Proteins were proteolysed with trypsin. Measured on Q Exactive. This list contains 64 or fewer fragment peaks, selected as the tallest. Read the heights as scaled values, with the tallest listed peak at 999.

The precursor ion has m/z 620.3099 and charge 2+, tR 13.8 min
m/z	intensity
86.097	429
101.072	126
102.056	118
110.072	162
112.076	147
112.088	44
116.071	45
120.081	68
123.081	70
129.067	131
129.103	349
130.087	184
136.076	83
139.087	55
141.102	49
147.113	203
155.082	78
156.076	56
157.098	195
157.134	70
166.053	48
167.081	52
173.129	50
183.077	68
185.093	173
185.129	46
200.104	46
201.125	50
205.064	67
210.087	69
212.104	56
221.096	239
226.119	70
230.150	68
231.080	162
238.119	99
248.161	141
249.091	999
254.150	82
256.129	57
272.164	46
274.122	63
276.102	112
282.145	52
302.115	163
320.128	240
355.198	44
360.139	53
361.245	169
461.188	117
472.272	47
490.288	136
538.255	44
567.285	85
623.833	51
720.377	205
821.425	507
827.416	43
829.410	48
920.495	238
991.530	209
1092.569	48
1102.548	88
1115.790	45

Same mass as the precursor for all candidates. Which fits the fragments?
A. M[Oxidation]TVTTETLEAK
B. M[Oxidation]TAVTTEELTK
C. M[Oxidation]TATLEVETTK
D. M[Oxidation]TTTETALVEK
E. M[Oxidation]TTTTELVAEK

M[Oxidation]TAVTTEELTK, listed as B. Matches among the b and y ions: 4 for A, 10 for B, 7 for C, 4 for D and 4 for E.

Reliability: 99%
Explained peaks: 86.097 -> imm. L/I, 102.056 -> imm. E, 129.103 -> y1-H2O, 130.087 -> y1-NH3, 147.113 -> y1, 173.129 -> internal-VT-CO, 185.093 -> b2-CH4SO, 201.125 -> internal-VT, 221.096 -> a2, 230.150 -> y2-H2O, 231.080 -> b2-H2O, 248.161 -> y2, 249.091 -> b2, 256.129 -> b3-CH4SO, 302.115 -> b3-H2O, 320.128 -> b3, 355.198 -> b4-CH4SO, 360.139 -> internal-TEE, 361.245 -> y3, 461.188 -> internal-TTEE, 490.288 -> y4, 720.377 -> y6, 821.425 -> y7, 920.495 -> y8, 991.530 -> y9